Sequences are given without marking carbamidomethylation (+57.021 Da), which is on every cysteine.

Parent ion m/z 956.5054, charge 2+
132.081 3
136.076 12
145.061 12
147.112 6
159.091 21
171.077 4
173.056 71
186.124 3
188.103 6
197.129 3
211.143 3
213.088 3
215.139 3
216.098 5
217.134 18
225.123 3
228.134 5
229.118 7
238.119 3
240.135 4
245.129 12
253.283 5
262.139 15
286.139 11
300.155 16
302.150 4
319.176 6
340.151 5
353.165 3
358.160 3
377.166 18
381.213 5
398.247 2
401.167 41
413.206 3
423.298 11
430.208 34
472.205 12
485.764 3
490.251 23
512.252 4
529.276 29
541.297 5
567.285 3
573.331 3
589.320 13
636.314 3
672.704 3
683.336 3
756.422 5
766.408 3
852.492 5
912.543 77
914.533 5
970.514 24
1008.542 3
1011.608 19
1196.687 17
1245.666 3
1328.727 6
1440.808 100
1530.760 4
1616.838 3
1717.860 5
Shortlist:
#1 [Carbamyl]-EIDAPFGQVPLLVIDDK | fairly high, 90%
Elemental formula: C87H138N20O28 | Theoretical neutral mass: 1910.9989 Da | Cleavages seen: 12 of 16 | Order taken from the database: P5-F6, G7-Q8, P10-L12
Peak labels:
132.081 3 none
136.076 12 none
145.061 12 a1
147.112 6 y1
159.091 21 none
171.077 4 none
173.056 71 b1
186.124 3 none
188.103 6 none
197.129 3 internal-VP
211.143 3 internal-PL
213.088 3 none
215.139 3 none
216.098 5 none
217.134 18 internal-PF-28
225.123 3 none
228.134 5 internal-QV
229.118 7 internal-ID
238.119 3 none
240.135 4 none
245.129 12 internal-PF
253.283 5 none
262.139 15 y2
286.139 11 b2
300.155 16 internal-IDA
302.150 4 internal-PFG
319.176 6 none
340.151 5 none
353.165 3 none
358.160 3 none
377.166 18 y3
381.213 5 none
398.247 2 none
401.167 41 b3
413.206 3 none
423.298 11 internal-VPLL
430.208 34 internal-PFGQ
472.205 12 b4
485.764 3 none
490.251 23 y4
512.252 4 none
529.276 29 internal-PFGQV
541.297 5 none
567.285 3 none
573.331 3 none
589.320 13 y5
636.314 3 none
672.704 3 none
683.336 3 none
756.422 5 y14^2+
766.408 3 none
852.492 5 none
912.543 77 y8
914.533 5 none
970.514 24 none
1008.542 3 none
1011.608 19 y9
1196.687 17 y11
1245.666 3 none
1328.727 6 none
1440.808 100 y13
1530.760 4 none
1616.838 3 none
1717.860 5 none

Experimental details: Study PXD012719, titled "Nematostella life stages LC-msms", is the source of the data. The material is from Nematostella vectensis. The protein sample was treated with trypsin for digestion. The instrument used was Q Exactive. Where isotope peaks gave a fragment's charge, it was converted to its singly charged m/z.